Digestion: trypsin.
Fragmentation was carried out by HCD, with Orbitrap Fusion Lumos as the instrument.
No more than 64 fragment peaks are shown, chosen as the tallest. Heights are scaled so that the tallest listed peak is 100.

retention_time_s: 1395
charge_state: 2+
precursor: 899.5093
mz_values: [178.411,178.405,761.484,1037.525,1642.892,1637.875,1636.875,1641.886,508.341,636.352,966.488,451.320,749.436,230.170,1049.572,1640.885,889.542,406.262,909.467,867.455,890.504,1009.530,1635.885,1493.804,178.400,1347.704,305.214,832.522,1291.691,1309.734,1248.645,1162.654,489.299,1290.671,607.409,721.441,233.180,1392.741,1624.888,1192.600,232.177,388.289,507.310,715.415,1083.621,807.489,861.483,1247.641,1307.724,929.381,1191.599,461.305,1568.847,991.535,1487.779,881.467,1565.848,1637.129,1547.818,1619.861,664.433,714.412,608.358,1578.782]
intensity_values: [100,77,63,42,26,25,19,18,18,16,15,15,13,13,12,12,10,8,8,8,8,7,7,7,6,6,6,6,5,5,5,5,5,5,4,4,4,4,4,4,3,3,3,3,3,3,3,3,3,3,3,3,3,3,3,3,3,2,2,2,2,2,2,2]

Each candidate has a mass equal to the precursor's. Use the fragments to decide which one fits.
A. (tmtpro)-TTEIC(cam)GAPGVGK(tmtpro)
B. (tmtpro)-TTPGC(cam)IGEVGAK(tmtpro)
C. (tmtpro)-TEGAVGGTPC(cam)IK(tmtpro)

(tmtpro)-TTEIC(cam)GAPGVGK(tmtpro), candidate A. Series b and y, matched ions: 20 for A, 9 for B and 4 for C.

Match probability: 0.99
Fragment matches: 451.320 y1, 508.341 y2, 607.409 y3, 664.433 y4, 761.484 y5, 832.522 y6, 889.542 y7, 1049.572 y8, 1162.654 y9, 1291.691 y10, 1392.741 y11, 406.262 b1, 507.310 b2, 636.352 b3, 749.436 b4, 909.467 b5, 966.488 b6, 1037.525 b7, 1191.599 b9, 1290.671 b10, 489.299 b2-H2O, 608.358 a3, 721.441 a4, 881.467 a5, 1009.530 a7, 890.504 precursor-H2O^2, 305.214 cleaved tag, 1192.600 b9 iso1